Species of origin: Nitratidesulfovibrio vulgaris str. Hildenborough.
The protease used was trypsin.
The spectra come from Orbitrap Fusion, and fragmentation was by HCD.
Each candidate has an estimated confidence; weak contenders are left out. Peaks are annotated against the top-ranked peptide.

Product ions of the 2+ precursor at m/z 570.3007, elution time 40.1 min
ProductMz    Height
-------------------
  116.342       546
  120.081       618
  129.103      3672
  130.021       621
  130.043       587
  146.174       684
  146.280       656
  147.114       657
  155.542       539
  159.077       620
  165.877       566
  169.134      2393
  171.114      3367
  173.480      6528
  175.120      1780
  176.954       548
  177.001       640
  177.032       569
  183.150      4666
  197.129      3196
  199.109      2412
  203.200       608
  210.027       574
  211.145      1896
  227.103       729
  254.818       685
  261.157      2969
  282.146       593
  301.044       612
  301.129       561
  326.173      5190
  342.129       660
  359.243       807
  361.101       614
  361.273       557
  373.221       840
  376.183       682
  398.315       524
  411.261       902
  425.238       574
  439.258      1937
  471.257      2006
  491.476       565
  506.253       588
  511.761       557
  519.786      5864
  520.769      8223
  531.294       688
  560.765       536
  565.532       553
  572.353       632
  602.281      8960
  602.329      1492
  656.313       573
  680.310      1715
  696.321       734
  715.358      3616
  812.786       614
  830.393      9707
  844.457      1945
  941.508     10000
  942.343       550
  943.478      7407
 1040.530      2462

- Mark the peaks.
  147.114,y1
261.157,y3
376.183,y4
602.281,y6
830.393,y8
943.478,y9
1040.530,y10
520.769,y10^2
197.129,b2
425.238,b4
129.103,y1-H2O
511.761,y10-H2O^2
169.134,a2
183.150,internal PL-CO
199.109,internal PE-CO
211.145,internal PL
227.103,internal PE
326.173,internal PLD
342.129,internal PEN(deam)
439.258,internal PLDL

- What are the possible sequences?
  VPLDLPEN(deam)GGK, probability 0.99

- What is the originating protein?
  Hemolysin-type calcium-binding repeat protein (DVU_1012, Q72DB7), residues 802 to 812.

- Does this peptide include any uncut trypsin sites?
  No, none.

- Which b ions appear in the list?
  b2 and b4.